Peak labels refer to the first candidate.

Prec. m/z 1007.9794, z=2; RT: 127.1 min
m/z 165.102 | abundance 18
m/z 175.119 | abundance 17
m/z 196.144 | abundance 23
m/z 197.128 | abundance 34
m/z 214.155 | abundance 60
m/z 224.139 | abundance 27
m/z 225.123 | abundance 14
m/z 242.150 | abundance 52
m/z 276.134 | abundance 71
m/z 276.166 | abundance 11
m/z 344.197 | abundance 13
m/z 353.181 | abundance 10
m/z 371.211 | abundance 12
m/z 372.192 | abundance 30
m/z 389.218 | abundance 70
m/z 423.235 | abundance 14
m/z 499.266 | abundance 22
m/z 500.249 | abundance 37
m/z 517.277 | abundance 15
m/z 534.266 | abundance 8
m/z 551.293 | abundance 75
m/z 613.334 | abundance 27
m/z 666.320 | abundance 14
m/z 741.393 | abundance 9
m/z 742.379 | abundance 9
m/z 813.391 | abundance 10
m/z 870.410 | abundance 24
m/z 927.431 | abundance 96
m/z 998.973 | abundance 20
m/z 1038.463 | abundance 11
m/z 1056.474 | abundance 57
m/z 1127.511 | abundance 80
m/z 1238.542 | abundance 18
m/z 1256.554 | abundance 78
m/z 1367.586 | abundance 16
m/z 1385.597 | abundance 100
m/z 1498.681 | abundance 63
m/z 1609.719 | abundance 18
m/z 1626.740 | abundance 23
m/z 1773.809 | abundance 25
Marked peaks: 175.12 = y(1) | 276.17 = y(2) | 423.24 = y(3) | 551.29 = y(4) | 666.32 = y(5) | 813.39 = y(6) | 870.41 = y(7) | 927.43 = y(8) | 1056.47 = y(9) | 1127.51 = y(10) | 1256.55 = y(11) | 1385.60 = y(12) | 1498.68 = y(13) | 1626.74 = y(14) | 1773.81 = y(15) | 242.15 = b(2) | 389.22 = b(3) | 517.28 = b(4) | 534.27 = y(4)-NH3 | 1038.46 = y(9)-H2O | 1238.54 = y(11)-H2O | 1367.59 = y(12)-H2O | 1609.72 = y(14)-NH3 | 224.14 = b(2)-H2O | 225.12 = b(2)-NH3 | 371.21 = b(3)-H2O | 372.19 = b(3)-NH3 | 499.27 = b(4)-H2O | 500.25 = b(4)-NH3 | 613.33 = b(5)-NH3 | 741.39 = b(6)-H2O | 742.38 = b(6)-NH3 | 214.16 = a(2) | 998.97 = prec-H2O²⁺ | 276.13 = int(FQ)
Proposed sequence: QLFQLEEAEGGFDQFTR (confidence 99%)
Elemental formula: C90H131N23O30 | Monoisotopic mass: 2013.9432 Da | Share of listed intensity explained: 93% | Backbone bonds with an ion: 15 of 16 | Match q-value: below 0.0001 | Source protein: 1,4-alpha-glucan branching enzyme (gbe1b, A0A8C4IFP1) | Position in protein: 41-57 | Organism: Dicentrarchus labrax

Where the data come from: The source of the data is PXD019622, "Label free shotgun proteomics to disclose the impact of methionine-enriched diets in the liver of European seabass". Taxon: Dicentrarchus labrax. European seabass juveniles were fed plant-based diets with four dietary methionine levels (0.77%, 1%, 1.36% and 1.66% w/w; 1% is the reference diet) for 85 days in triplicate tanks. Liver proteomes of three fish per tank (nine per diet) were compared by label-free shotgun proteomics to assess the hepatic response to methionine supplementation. Conditions of this sample: material: liver; time: 85 days of feeding. Peptides were generated by digestion with trypsin. Instrument: Q Exactive.